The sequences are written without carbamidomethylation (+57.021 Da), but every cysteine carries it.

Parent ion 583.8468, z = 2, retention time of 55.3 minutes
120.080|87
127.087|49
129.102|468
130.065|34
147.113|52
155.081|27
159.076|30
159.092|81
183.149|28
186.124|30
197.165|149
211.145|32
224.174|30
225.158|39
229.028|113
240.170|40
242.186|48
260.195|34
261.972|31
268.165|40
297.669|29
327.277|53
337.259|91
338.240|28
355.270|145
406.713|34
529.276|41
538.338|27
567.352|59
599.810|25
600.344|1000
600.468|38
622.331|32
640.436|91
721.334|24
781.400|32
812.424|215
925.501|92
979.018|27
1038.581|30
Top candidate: KLIPDPRNLT, probability 90%
Molecular formula: C52H91N15O15
Theoretical neutral mass: 1165.6819 Da
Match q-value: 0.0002
Precursor neutral mass: 1165.679 Da
Order taken from the database: P4-D5, P6-T10
Interpreted peaks:
120.080|87 "?"
127.087|49 "?"
129.102|468 "?"
130.065|34 "?"
147.113|52 "?"
155.081|27 "?"
159.076|30 "?"
159.092|81 "?"
183.149|28 "internal IP-CO"
186.124|30 "?"
197.165|149 "?"
211.145|32 "internal IP"
224.174|30 "b2-H2O"
225.158|39 "b2-NH3"
229.028|113 "?"
240.170|40 "?"
242.186|48 "b2"
260.195|34 "?"
261.972|31 "?"
268.165|40 "?"
297.669|29 "?"
327.277|53 "a3"
337.259|91 "b3-H2O"
338.240|28 "b3-NH3"
355.270|145 "b3"
406.713|34 "y7²⁺"
529.276|41 "?"
538.338|27 "?"
567.352|59 "b5"
599.810|25 "?"
600.344|1000 "y5"
600.468|38 "?"
622.331|32 "?"
640.436|91 "?"
721.334|24 "?"
781.400|32 "?"
812.424|215 "y7"
925.501|92 "y8"
979.018|27 "?"
1038.581|30 "y9"

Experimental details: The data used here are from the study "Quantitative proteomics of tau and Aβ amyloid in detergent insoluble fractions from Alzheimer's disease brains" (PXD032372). The sample originates from Homo sapiens. Conditions of this sample: material: frontal cortex; clinical group: Alzheimer's disease. Proteolysis was carried out with Lys-N. Note that the data were acquired on Orbitrap Eclipse with HCD fragmentation.